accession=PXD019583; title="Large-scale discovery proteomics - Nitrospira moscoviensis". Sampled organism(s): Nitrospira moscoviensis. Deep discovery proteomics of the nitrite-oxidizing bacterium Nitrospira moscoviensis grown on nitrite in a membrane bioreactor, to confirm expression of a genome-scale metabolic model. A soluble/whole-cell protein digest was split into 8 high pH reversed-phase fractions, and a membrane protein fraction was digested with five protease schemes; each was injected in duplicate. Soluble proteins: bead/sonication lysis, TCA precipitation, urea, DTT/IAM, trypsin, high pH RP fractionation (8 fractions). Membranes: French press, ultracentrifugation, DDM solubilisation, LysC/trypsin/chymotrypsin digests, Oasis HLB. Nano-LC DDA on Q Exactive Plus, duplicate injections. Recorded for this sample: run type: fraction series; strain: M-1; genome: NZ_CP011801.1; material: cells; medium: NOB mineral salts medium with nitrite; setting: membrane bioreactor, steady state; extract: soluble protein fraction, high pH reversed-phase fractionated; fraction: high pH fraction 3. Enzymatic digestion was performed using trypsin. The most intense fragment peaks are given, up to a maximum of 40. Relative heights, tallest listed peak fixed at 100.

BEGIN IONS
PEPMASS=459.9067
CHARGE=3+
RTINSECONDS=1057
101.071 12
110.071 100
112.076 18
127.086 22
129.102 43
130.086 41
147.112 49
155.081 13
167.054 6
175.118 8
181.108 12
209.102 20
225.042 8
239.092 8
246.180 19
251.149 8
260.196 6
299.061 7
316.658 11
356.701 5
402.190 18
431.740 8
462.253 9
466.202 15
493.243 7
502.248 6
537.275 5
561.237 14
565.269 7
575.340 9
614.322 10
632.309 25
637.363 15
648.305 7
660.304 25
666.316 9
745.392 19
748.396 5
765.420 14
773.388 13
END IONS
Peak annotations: 147.112 is y1 +K, 246.180 is y2 +V, 462.253 is y4 +SE, 575.340 is y5 +L, 356.701 is y6²⁺ +H, 209.102 is b2 +HA, 466.202 is b5 +EGA, 565.269 is b6 +V, 666.316 is b7 +T, 402.190 is b8²⁺ +H, 502.248 is b10²⁺ +LS, 129.102 is y1-H2O, 130.086 is y1-NH3, 648.305 is b7-H2O, 493.243 is b10-H2O²⁺, 181.108 is a2, 537.275 is a6, 251.149 is internal HL, 110.071 is imm. H
Peptide matches:
* HAEGAVTHLSEVK 0.99
Chemical formula: C59H96N18O20
Theoretical neutral mass: 1376.7048 Da
Precursor error: -4.8 ppm
Intensity explained: 59%
Bonds covered: 9 of 12
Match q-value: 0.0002
Species: Nitrospira moscoviensis
Neutral mass: 1376.698 Da
Stretches of unproven order: H1-A2, E3-A5